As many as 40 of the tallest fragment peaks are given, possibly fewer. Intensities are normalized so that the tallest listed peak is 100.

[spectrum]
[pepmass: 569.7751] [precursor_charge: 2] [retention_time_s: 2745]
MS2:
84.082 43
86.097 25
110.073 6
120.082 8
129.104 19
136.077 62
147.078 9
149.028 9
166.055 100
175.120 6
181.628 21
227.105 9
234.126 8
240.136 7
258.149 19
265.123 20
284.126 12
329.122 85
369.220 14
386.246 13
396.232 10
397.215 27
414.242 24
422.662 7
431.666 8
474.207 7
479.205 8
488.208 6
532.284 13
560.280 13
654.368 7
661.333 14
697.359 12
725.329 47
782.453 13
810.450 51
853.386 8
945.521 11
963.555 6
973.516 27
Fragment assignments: 166.055 y1, 329.122 y2, 136.077 immonium Y, 810.450 b8, 725.329 y6, 84.082 immonium K-NH3, 397.215 b4-NH3, 973.516 b9, 86.097 immonium L/I, 414.242 b4, 265.123 y2-CH4SO, 258.149 b2, 661.333 y6-CH4SO, 782.453 a8, 386.246 a4, 560.280 internal PEGLY, 697.359 b7, 945.521 a9, 396.232 b4-H2O, 227.105 internal PE, 240.136 b2-H2O
Shortlist:
1) KEGVPEGLYM[Oxidation] (firm)
Formula: C50H79N11O17S; Error: -1.7 ppm; Matched intensity: 78%; Neutral mass: 1137.536 Da

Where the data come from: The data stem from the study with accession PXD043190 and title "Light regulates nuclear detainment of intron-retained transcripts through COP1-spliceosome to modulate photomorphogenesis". Species: Arabidopsis thaliana. Sample conditions: genotype: DCS2 overexpression (YFP tag); treatment: immunoprecipitation bait DCS2 (YFP tag). Protease: trypsin. The fragmentation method was HCD, and the measurements were made on Orbitrap Fusion.